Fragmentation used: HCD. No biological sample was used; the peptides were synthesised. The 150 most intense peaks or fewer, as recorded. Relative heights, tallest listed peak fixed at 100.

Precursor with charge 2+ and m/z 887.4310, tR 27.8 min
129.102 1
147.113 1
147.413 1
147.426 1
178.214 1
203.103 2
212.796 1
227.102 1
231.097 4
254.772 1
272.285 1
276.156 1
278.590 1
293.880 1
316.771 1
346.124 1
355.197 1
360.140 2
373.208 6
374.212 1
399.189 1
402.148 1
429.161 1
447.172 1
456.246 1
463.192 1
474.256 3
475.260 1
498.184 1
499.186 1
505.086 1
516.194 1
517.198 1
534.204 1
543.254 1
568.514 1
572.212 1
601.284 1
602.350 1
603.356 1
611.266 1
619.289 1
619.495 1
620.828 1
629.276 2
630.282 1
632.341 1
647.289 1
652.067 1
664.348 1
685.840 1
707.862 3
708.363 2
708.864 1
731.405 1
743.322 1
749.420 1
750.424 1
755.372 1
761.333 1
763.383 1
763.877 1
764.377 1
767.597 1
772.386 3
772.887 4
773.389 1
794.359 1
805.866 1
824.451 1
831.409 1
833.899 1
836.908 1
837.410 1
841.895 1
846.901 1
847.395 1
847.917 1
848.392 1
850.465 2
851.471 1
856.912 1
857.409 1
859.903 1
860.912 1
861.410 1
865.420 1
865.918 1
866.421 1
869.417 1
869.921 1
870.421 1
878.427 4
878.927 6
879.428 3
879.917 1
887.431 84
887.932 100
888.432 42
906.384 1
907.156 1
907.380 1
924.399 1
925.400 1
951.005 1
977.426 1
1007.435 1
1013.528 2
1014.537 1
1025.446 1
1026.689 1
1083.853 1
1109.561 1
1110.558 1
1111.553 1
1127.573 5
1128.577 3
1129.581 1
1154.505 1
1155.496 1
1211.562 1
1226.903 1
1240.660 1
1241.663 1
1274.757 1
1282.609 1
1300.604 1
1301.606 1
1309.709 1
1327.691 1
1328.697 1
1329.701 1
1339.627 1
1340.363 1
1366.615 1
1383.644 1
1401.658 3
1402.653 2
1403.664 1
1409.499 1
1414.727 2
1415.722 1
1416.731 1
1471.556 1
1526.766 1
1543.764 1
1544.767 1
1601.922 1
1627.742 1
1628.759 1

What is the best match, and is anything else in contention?
TEESSINYTFKTPEK, high, 99%

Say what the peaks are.
y1 +K = 147.113 | y2 +E = 276.156 | y3 +P = 373.208 | y4 +T = 474.256 | y5 +K = 602.350 | y6 +F = 749.420 | y7 +T = 850.465 | y8 +Y = 1013.528 | y9 +N = 1127.573 | y10 +I = 1240.660 | y10^2 = 620.828 | y11 +S = 1327.691 | y11^2 = 664.348 | y12 +S = 1414.727 | y12^2 = 707.862 | y13 +E = 1543.764 | y13^2 = 772.386 | y14^2 +E = 836.908 | b2 +TE = 231.097 | b3 +E = 360.140 | b4 +S = 447.172 | b5 +S = 534.204 | b6 +I = 647.289 | b7 +N = 761.333 | b8 +Y = 924.399 | b9 +T = 1025.446 | b11 +FK = 1300.604 | b12 +T = 1401.658 | b14 +PE = 1627.742 | y1-18 = 129.102 | y3-18 = 355.197 | y4-18 = 456.246 | y6-18 = 731.405 | y9-18 = 1109.561 | y13-18^2 = 763.383 | b4-18 = 429.161 | b5-18 = 516.194 | b6-18 = 629.276 | b7-18 = 743.322 | b8-18 = 906.384 | b9-18 = 1007.435 | b10-18 = 1154.505 | b12-18 = 1383.644 | b14-17^2 = 805.866 | a2 = 203.103 | a6 = 619.289 | precursor-18^2 = 878.427 | precursor^2 = 887.431 | internal-PE = 227.102 | internal-EES = 346.124 | y3 isotope = 374.212 | y4 isotope = 475.260 | b5-18 isotope = 517.198 | y5 isotope = 603.356 | b6-18 isotope = 630.282 | y12^2 isotope = 708.363 | y12^2 2nd isotope = 708.864 | y6 isotope = 750.424 | y13^2 isotope = 772.887 | y13^2 2nd isotope = 773.389 | y14^2 isotope = 837.410 | y7 isotope = 851.471 | precursor-18^2 isotope = 878.927 | precursor-18^2 2nd isotope = 879.428 | precursor^2 isotope = 887.932 | precursor^2 2nd isotope = 888.432 | b8-18 isotope = 907.380 | b8 isotope = 925.400 | y8 isotope = 1014.537 | y9 isotope = 1128.577 | y9 2nd isotope = 1129.581 | y10 isotope = 1241.663 | b11 isotope = 1301.606 | y11 isotope = 1328.697 | y11 2nd isotope = 1329.701 | b12 isotope = 1402.653 | b12 2nd isotope = 1403.664 | y12 isotope = 1415.722 | y12 2nd isotope = 1416.731 | y13 isotope = 1544.767 | b14 isotope = 1628.759

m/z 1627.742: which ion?
What appears at m/z 1627.742 is b14, namely the first 14 residues (TEESSINYTFKTPE), charge 1+.

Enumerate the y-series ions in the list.
y1, y2, y3, y4, y5, y6, y7, y8, y9, y10, y11, y12, y13 and y14.

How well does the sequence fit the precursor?
The calculated m/z is 887.4307, so the error is +0.3 ppm.